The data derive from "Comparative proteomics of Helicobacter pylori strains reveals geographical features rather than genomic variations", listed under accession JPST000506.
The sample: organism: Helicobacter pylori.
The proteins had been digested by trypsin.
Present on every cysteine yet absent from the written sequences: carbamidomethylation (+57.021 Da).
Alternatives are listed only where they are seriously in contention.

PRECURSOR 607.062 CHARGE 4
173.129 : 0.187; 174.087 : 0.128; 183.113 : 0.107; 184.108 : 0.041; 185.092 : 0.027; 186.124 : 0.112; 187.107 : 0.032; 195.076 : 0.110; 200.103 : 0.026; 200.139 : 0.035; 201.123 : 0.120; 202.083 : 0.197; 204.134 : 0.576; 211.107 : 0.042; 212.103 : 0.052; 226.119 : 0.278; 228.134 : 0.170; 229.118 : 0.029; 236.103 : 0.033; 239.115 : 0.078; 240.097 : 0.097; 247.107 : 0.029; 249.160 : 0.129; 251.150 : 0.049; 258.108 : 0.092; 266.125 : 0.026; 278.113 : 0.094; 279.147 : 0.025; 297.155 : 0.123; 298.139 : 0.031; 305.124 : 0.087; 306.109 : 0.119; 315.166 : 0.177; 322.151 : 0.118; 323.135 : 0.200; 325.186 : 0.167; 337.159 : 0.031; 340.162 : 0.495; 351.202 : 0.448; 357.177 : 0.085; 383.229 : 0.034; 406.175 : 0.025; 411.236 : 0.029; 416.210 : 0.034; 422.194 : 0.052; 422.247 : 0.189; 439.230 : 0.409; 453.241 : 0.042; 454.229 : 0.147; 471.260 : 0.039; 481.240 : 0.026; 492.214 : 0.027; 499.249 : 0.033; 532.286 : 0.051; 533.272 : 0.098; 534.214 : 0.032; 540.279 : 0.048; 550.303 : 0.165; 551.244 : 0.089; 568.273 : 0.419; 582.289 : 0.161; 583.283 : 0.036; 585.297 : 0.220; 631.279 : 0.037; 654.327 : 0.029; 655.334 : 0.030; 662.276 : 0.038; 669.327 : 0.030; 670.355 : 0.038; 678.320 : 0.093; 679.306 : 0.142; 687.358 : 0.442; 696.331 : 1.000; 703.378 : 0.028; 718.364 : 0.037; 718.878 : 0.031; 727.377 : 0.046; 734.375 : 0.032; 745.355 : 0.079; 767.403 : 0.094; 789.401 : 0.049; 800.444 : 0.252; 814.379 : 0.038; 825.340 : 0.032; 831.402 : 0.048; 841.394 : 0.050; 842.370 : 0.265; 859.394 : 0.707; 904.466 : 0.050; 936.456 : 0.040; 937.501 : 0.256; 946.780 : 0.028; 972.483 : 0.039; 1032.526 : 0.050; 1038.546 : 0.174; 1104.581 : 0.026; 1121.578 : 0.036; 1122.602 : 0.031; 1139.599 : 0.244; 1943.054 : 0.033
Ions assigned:
- y2, 204.134
- y3, 351.202
- y5, 550.303
- y6, 687.358
- y7, 800.444
- y8, 937.501
- y9, 1038.546
- y10, 1139.599
- y12²⁺, 670.355
- y13²⁺, 727.377
- b2, 212.103
- b3, 340.162
- b4, 439.230
- b5, 568.273
- b6, 696.331
- b7, 859.394
- b8, 972.483
- y2-H2O, 186.124
- y2-NH3, 187.107
- y5-NH3, 533.272
- y10-H2O, 1121.578
- b2-NH3, 195.076
- b3-H2O, 322.151
- b3-NH3, 323.135
- b5-NH3, 551.244
- b6-H2O, 678.320
- b6-NH3, 679.306
- b7-NH3, 842.370
- a2, 184.108
- a4, 411.236
- a5, 540.279
- a7, 831.402
- internal SL-CO, 173.129
- internal NS-CO, 174.087
- internal SL-H2O, 183.113
- internal QA, 200.103
- internal QV-CO, 200.139
- internal SL, 201.123
- internal NS, 202.083
- internal VE-H2O, 211.107
- internal PQ, 226.119
- internal QV, 228.134
- internal VE, 229.118
- internal TH, 239.115
- internal EQ-H2O, 240.097
- internal HL, 251.150
- internal EQ, 258.108
- internal HQ, 266.125
- internal LNS-H2O, 297.155
- internal LNS, 315.166
- internal PQV, 325.186
- internal QVE, 357.177
- internal PQVE, 454.229
- internal PQVEQ, 582.289
- internal PQVEQY, 745.355
Best candidate: NPQVEQYLNSLTTHLHQAFGK - confident, 99%
Modifications: none
Calculated monoisotopic mass: 2424.2186 Da
Matched intensity: 81%
Backbone bonds with an ion: 16 of 20
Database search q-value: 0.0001
Residues whose order the peaks leave open: N1-P2, S10-L11, Q17-A18, G20-K21